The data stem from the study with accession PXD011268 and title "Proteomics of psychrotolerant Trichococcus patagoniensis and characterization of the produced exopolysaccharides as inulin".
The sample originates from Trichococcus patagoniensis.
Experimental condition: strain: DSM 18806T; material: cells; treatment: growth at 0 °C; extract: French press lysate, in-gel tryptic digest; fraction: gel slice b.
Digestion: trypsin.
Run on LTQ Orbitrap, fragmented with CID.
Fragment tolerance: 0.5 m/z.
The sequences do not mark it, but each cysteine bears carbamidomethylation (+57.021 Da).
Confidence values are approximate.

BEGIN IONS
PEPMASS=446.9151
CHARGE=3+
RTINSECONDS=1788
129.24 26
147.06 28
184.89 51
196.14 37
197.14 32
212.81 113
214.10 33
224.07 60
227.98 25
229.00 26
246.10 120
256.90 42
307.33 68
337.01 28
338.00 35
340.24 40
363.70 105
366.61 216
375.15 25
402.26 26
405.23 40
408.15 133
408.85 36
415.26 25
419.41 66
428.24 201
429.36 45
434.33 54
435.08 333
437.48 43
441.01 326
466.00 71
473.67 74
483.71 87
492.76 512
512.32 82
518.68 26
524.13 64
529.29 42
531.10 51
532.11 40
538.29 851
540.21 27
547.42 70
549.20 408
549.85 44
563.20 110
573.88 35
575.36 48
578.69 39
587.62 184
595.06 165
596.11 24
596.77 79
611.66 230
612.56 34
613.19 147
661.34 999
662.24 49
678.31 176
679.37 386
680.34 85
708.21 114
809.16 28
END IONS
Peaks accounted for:
- 147.06: y1
- 246.10: y2
- 375.15: y3
- 512.32: y4
- 428.24: y7++
- 492.76: y8++
- 549.20: y9++
- 366.61: y9+++
- 483.71: y8-H2O++
- 224.07: b2-H2O
- 538.29: b9-H2O++
- 214.10: a2
- 363.70: y6++ or b6++
- 613.19: b5 or y5
- 708.21: b6-H2O or y6-H2O
- 441.01: precursor-H2O+++
Putative IDs:
  QIIEELTHEVK (0.99)
Modified residues: none
Molecular formula: C59H99N15O20
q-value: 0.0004
Protein: Polyribonucleotide nucleotidyltransferase (pnp, A0A2T5IRH4)
Residues: 614-624
Species: Trichococcus patagoniensis